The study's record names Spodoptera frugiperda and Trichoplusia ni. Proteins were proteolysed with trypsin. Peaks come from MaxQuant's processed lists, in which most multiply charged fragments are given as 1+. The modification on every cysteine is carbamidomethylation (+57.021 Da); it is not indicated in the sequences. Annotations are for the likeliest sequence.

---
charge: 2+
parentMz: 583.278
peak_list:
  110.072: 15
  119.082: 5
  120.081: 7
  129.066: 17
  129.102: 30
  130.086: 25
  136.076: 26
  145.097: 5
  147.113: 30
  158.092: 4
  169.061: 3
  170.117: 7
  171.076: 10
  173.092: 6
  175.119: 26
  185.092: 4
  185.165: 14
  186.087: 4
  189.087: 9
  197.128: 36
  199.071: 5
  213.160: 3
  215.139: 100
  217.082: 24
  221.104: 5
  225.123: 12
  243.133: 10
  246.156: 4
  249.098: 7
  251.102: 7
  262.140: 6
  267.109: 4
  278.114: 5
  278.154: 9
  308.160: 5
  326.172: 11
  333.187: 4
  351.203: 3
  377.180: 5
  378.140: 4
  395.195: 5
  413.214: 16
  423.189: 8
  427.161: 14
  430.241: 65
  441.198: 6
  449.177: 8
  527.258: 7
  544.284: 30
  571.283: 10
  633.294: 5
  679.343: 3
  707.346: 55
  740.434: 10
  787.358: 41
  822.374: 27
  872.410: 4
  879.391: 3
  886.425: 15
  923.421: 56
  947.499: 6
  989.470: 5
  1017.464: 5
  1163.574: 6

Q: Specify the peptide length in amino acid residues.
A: Residue count: 10.

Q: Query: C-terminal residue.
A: R = arginine.

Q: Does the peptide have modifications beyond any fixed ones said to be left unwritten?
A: No modification to report.

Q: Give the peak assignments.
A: 175.119 -> y1 +R, 246.156 -> y2 +A, 333.187 -> y3 +S, 430.241 -> y4 +P, 544.284 -> y5 +N, 707.346 -> y6 +Y, 822.374 -> y7 +D, 923.421 -> y8 +T, 243.133 -> b2 +EI, 158.092 -> y1-NH3, 413.214 -> y4-NH3, 527.258 -> y5-NH3, 225.123 -> b2-H2O, 326.172 -> b3-H2O, 441.198 -> b4-H2O, 215.139 -> a2, 185.092 -> internal PS, 189.087 -> internal TD-CO, 199.071 -> internal TD-H2O, 217.082 -> internal TD, 278.114 -> internal YN, 136.076 -> imm Y

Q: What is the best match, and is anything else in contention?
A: EITDYNPSAR (prob. 99%)

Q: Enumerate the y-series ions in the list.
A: y1, y2, y3, y4, y5, y6, y7 and y8.

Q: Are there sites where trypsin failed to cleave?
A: None were missed.

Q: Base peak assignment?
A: m/z 215.139: a2, the first 2 residues (EI), charge 1+, minus CO.

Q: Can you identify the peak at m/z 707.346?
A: The m/z 707.346 peak is y6, meaning the last 6 residues (YNPSAR), charge 1+.